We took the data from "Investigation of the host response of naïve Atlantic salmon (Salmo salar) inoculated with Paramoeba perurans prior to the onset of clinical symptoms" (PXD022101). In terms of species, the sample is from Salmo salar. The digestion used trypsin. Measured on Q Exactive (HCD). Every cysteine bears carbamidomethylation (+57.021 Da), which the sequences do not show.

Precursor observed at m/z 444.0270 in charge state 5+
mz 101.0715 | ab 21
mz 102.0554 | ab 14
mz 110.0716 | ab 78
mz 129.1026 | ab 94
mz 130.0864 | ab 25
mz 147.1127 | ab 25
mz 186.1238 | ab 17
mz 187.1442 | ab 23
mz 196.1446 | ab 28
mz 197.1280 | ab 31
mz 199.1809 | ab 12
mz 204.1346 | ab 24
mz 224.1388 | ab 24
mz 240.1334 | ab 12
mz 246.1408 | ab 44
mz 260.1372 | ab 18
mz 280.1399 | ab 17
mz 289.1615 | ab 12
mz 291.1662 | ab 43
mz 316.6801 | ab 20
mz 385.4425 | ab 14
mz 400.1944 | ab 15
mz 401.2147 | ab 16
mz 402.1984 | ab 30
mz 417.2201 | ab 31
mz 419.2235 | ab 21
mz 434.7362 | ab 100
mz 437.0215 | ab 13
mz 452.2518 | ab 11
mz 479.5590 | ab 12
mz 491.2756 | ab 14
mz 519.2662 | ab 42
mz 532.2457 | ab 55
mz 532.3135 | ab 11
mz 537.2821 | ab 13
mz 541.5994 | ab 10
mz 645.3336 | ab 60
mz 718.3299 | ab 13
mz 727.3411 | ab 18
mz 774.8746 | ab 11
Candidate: EKAAHLLGGETDHSHTLQSGK, 90%
PTMs: none
Bonds covered: 7 of 20
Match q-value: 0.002
Source protein: Fetuin B (fetub, A0A1S3KK24)
Taxon: Salmo salar
Precursor neutral mass: 2215.099 Da
Interpreted peaks:
m/z 147.1127: y1
m/z 204.1346: y2
m/z 291.1662: y3
m/z 419.2235: y4
m/z 532.3135: y5
m/z 727.3411: y14²⁺
m/z 537.2821: b5
m/z 129.1026: y1-H2O
m/z 130.0864: y1-NH3
m/z 186.1238: y2-H2O
m/z 401.2147: y4-H2O
m/z 402.1984: y4-NH3
m/z 718.3299: y14-H2O²⁺
m/z 774.8746: y15-H2O²⁺
m/z 240.1334: b2-H2O
m/z 519.2662: b5-H2O
m/z 260.1372: b5-H2O²⁺
m/z 316.6801: b6-H2O²⁺
m/z 102.0554: a1
m/z 280.1399: AAH internal
m/z 101.0715: immonium Q
m/z 110.0716: immonium H